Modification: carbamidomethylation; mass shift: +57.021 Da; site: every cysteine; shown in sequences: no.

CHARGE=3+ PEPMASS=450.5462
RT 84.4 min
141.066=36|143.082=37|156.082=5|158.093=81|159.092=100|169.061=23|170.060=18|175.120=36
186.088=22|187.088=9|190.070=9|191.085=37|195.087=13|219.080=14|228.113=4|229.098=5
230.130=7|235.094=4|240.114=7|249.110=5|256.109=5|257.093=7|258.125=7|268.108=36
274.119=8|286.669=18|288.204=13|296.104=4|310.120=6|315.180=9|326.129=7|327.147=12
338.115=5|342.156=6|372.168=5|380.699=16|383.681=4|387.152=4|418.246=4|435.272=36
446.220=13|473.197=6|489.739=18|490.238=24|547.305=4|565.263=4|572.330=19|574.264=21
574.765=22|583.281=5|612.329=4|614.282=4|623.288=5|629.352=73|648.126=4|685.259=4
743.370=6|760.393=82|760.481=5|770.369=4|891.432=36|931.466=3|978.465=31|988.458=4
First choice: NAWSMMGHFLR (confidence 99%)
Mods: none
Error: -0.1 ppm
Backbone bonds with an ion: 9 of 10
Measured neutral mass: 1348.617 Da
Stretches of unproven order: N1-A2
Peak identities: y1 175.12 | y2 288.20 | y3 435.27 | y4 572.33 | y4^2 286.67 | y5 629.35 | y5^2 315.18 | y6 760.39 | y6^2 380.70 | y7 891.43 | y7^2 446.22 | y8 978.47 | y8^2 489.74 | b2 186.09 | b3 372.17 | y3-NH3 418.25 | y5-NH3 612.33 | y6-NH3 743.37 | y9-NH3^2 574.26 | b2-NH3 169.06 | a2 158.09 | int(SM-CO) 191.09 | int(GH) 195.09 | int(SM) 219.08 | int(AW-CO) 230.13 | int(WS-H2O) 256.11 | int(AW) 258.13 | int(WS) 274.12 | int(MGH) 326.13 | int(GHF) 342.16 | int(MGHF) 473.20 | imm W 159.09 | y9-NH3^2 iso1 574.77

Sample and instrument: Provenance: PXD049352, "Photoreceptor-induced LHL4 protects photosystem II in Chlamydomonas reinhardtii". Taxon: Chlamydomonas reinhardtii. Proteins were proteolysed with trypsin. Instrument = Orbitrap Exploris 480.